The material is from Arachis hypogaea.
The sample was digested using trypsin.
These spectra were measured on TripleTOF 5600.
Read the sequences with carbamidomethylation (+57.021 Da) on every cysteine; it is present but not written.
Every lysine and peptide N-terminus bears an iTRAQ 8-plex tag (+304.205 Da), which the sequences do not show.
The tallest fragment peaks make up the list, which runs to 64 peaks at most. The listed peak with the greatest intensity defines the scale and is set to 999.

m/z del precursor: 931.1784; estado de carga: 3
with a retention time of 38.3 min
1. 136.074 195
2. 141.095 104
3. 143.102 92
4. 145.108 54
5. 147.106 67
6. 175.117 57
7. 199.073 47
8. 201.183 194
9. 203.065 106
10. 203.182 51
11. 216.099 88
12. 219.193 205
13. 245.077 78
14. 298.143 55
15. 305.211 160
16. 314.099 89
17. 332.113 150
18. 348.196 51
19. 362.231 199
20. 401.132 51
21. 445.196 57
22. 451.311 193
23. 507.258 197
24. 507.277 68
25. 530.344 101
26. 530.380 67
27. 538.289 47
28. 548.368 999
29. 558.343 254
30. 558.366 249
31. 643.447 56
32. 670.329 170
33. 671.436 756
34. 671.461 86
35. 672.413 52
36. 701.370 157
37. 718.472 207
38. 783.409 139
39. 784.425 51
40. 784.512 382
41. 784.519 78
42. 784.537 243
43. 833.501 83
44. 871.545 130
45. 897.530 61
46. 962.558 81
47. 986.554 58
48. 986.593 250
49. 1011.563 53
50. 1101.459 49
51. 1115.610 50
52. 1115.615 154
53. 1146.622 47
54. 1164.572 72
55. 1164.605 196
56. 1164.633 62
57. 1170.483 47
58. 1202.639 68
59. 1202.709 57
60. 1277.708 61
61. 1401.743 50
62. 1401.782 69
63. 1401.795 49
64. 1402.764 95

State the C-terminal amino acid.
Lysine, written K.

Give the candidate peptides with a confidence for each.
GPVLLSDESQALLN[Deamidated]SEN[Deamidated]GLPK
Match probability: 90%

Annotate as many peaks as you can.
548.368 -> y2+ | 671.436 -> b4+ | 986.593 -> b7+ | 558.366 -> b3+ | 718.472 -> y4+ | 362.231 -> b1+ | 1164.605 -> y8+ | 451.311 -> y1+ | 305.211 -> intact tag | 1115.615 -> b8+ | 871.545 -> b6+ | 203.065 -> internal SD | 833.501 -> y5+ | 962.558 -> y6+ | 784.519 -> b5+ | 245.077 -> internal DE | 1202.639 -> b9+ | 1277.708 -> y9+ | 1401.743 -> b11+

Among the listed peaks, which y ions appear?
y1, y2, y4, y5, y6, y8 and y9.